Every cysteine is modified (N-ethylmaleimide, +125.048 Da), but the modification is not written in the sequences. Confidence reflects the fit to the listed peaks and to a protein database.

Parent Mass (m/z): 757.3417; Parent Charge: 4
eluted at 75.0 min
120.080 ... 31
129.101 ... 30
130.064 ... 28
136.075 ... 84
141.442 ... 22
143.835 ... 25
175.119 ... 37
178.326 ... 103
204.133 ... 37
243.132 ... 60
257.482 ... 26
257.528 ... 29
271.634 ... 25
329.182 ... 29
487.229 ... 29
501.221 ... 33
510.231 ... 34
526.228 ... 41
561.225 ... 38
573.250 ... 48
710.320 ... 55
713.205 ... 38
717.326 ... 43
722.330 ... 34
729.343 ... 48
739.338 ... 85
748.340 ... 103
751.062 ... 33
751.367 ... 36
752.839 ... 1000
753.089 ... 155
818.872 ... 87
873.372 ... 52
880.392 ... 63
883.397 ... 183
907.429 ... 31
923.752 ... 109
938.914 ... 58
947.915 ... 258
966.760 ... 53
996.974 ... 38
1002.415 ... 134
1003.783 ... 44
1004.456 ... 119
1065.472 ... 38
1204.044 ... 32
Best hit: QEERPSYELEEGVREWEYGVCEGK
Probability correct: 90%
Mods: only the fixed ones
Molecular formula: C131H192N34O47S
Theoretical neutral mass: 3025.3400 Da
Backbone bonds with an ion: 10 of 23
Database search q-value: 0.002
Measured neutral mass: 3025.338 Da
Order taken from the database: E3-E8, G12-E17, G19-V20, C21-E22, G23-K24
Matched peaks:
120.080 ... 31 n/a
129.101 ... 30 y1-H2O
130.064 ... 28 n/a
136.075 ... 84 Imm-Y
141.442 ... 22 n/a
143.835 ... 25 n/a
175.119 ... 37 n/a
178.326 ... 103 n/a
204.133 ... 37 y2
243.132 ... 60 int EL
257.482 ... 26 n/a
257.528 ... 29 n/a
271.634 ... 25 n/a
329.182 ... 29 n/a
487.229 ... 29 n/a
501.221 ... 33 b8-H2O(2+)
510.231 ... 34 b8(2+)
526.228 ... 41 b4-NH3
561.225 ... 38 y4
573.250 ... 48 n/a
710.320 ... 55 b6-NH3
713.205 ... 38 n/a
717.326 ... 43 y6
722.330 ... 34 n/a
729.343 ... 48 n/a
739.338 ... 85 n/a
748.340 ... 103 n/a
751.062 ... 33 n/a
751.367 ... 36 n/a
752.839 ... 1000 precursor-H2O(4+)
753.089 ... 155 precursor-NH3(4+)
818.872 ... 87 y13(2+)
873.372 ... 52 b7-NH3
880.392 ... 63 y7
883.397 ... 183 y14(2+)
907.429 ... 31 b15-H2O(2+)
923.752 ... 109 y22(3+)
938.914 ... 58 y15-H2O(2+)
947.915 ... 258 y15(2+)
966.760 ... 53 y23(3+)
996.974 ... 38 n/a
1002.415 ... 134 b8-NH3
1003.783 ... 44 n/a
1004.456 ... 119 y16(2+)
1065.472 ... 38 b17-NH3(2+)
1204.044 ... 32 n/a

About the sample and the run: Organisms in this study: Yarrowia lipolytica and Rhodotorula toruloides. Conditions of this sample: strain: IFO0880; material: cells; method: label-free data-dependent acquisition, Orbitrap Fusion Lumos. The protease used was trypsin. The method of fragmentation was HCD.